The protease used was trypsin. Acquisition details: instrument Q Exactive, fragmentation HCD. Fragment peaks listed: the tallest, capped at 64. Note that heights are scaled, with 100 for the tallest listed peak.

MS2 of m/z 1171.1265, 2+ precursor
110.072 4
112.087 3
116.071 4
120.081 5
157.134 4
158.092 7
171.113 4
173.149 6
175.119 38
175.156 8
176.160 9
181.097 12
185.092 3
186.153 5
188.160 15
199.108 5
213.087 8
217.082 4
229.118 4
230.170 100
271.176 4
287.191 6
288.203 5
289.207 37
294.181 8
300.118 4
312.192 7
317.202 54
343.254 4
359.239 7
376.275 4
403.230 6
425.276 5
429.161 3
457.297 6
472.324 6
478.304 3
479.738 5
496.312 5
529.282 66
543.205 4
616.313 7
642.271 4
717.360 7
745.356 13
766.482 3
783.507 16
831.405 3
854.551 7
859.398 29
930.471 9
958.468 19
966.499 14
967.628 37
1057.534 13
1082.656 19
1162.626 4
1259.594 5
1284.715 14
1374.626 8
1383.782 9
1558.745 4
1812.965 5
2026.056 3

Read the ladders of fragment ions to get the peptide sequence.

The 2+ precursor at m/z 1171.1265 corresponds to a neutral mass of 2340.238 Da.

y series, C-terminal residue first, counted from water plus a proton (19.018):
y1 175.119: +156.101 = R
y2 288.203: +113.084 = L/I
y3 359.239: +71.036 = A
y4 472.324: +113.085 = L/I
y ion 783.507: +311.183 = an open gap
y ion 854.551: +71.044 = A
y ion 967.628: +113.077 = L/I
y ion 1082.656: +115.028 = D
y ion 1284.715: +202.059 = tentatively A + M, or D + S, order unknown
y ion 1383.782: +99.067 = V
y ion 1812.965: +429.183 = an open gap
How far from the last y ion to MH+? 528.28 = an open gap

Take a proton (1.007) as the start and read the b series from the N-terminus:
b1 317.202: +316.195 = S with the terminal +229.16
b3 529.282: +212.080 = tentatively D + P, order unknown
b4 616.313: +87.031 = S
b5 745.356: +129.043 = E
b6 859.398: +114.042 = N
b7 958.468: +99.070 = V
b8 1057.534: +99.066 = V
b10 1259.594: +202.060 = tentatively A + M, or D + S, order unknown
b11 1374.626: +115.032 = D
b13 1558.745: +184.119 = tentatively A + L/I, order unknown

So far the sequence reads [TMT6plex]-S(212.080 Da)SENVV(202.060 Da)DLA(311.183 Da)LALR, with masses in place of the unread parts. L = Leu or Ile.

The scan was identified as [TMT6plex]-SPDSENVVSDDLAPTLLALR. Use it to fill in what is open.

212.080 = PD (calculated 212.080)
202.060 = SD (calculated 202.059)
311.183 = PTL (calculated 311.185)
The whole peptide comes to 2340.238 Da, against 2340.238 measured.

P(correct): 0.99
Matched peaks: tag ion at 230.170, b3 at 529.282, b1 at 317.202, y1 at 175.119, y9 at 967.628, a1 at 289.207, b6 at 859.398, b7 at 958.468, y10 at 1082.656, y7 at 783.507, y12 at 1284.715, b8 at 1057.534, b5 at 745.356, int PT-H2O at 181.097, a7 at 930.471, y13 at 1383.782, int PD at 213.087, int PTL-H2O at 294.181, b11 at 1374.626, y8 at 854.551, int PTL at 312.192, y1-NH3 at 158.092, y3 at 359.239, a5 at 717.360, b4 at 616.313, y4 at 472.324, int PTLLA at 496.312, int PT at 199.108, y2 at 288.203, int PTLL at 425.276, y17 at 1812.965, b10 at 1259.594, y2-NH3 at 271.176, int PDSENV at 642.271, int PDS at 300.118, int PDSEN at 543.205, int PT-CO at 171.113, int DL at 229.118, int SE at 217.082, b13 at 1558.745, a6 at 831.405, y7-NH3 at 766.482, int PD-CO at 185.092, int PDSE at 429.161, imm. R-NH3 at 112.087